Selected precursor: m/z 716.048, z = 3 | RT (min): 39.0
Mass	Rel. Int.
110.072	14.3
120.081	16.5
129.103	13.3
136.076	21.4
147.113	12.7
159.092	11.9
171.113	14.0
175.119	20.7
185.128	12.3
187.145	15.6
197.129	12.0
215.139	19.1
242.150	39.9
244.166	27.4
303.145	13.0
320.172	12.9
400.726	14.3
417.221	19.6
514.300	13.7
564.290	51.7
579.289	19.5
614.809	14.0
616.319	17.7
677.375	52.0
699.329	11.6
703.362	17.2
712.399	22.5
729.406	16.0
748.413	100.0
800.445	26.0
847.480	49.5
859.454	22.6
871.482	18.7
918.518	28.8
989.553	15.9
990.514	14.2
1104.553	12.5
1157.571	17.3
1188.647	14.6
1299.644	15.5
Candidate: YRPAQLAANGDAAVALFNQR
Confidence: secure, 99%
Runners-up: -
Elemental formula: C94H148N30O28 | Measured neutral mass: 2145.122 Da
Marked peaks: 748.413 -> y(6), 677.375 -> y(5), 564.290 -> y(4), 847.480 -> y(7), 242.150 -> internal QL, 918.518 -> y(8), 800.445 -> b(7), 136.076 -> immonium Y, 175.119 -> y(1), 417.221 -> b(3), 579.289 -> b(11)^2, 871.482 -> b(8), 616.319 -> b(5), 1157.571 -> b(11), 120.081 -> immonium F, 729.406 -> b(6), 989.553 -> y(9), 1299.644 -> b(13), 400.726 -> b(7)^2, 171.113 -> internal AV, 614.809 -> b(12)^2, 303.145 -> b(2)-17, 320.172 -> b(2), 185.128 -> internal LA

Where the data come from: Peptides were produced with trypsin as the protease. The instrument used was Q Exactive.